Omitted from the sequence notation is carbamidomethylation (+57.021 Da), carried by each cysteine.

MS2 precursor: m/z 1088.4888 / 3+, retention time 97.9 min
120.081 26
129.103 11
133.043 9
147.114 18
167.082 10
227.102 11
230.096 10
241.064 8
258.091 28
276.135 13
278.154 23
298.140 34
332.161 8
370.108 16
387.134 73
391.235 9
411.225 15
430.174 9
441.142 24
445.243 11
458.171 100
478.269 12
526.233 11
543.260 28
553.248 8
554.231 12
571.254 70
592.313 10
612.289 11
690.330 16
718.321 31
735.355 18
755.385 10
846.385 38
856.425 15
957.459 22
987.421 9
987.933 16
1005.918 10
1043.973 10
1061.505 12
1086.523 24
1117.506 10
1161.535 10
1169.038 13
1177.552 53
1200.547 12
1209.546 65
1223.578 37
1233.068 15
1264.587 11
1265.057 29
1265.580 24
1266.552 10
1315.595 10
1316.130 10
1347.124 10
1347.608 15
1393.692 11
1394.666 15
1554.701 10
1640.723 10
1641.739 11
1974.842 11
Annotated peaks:
mz,ion
147.114,y1
278.154,y2
391.235,y3
478.269,y4
592.313,y5
755.385,y6
856.425,y7
957.459,y8
1086.523,y9
1223.578,y10
612.289,y10 2+
1393.692,y12
1640.723,y14
987.421,y17 2+
1043.973,y18 2+
1117.506,y19 2+
1209.546,y21 2+
1347.124,y23 2+
258.091,b2
387.134,b3
458.171,b4
571.254,b5
718.321,b6
846.385,b7
1177.552,b10
129.103,y1-H2O
1200.547,y21-H2O 2+
1264.587,y22-H2O 2+
1265.057,y22-NH3 2+
1394.666,y24-H2O 2+
553.248,b5-H2O
133.043,a1
230.096,a2
430.174,a4
543.260,a5
690.330,a6
227.102,internal PE
276.135,internal FQ
298.140,internal PEA
332.161,internal PSF
411.225,internal PEAL
445.243,internal PSFL
120.081,imm. F
1641.739,y14 iso1
Candidate peptides:
- CPEALFQPSFLGM(+15.99)ESCGLHETTYNSIMK	almost certain, 99%
Theoretical neutral mass: 3262.4443 Da; Explained intensity: 79%; Backbone bonds with an ion: 21 of 27; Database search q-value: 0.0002

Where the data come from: The sample was digested using trypsin. The data come from Q Exactive HF.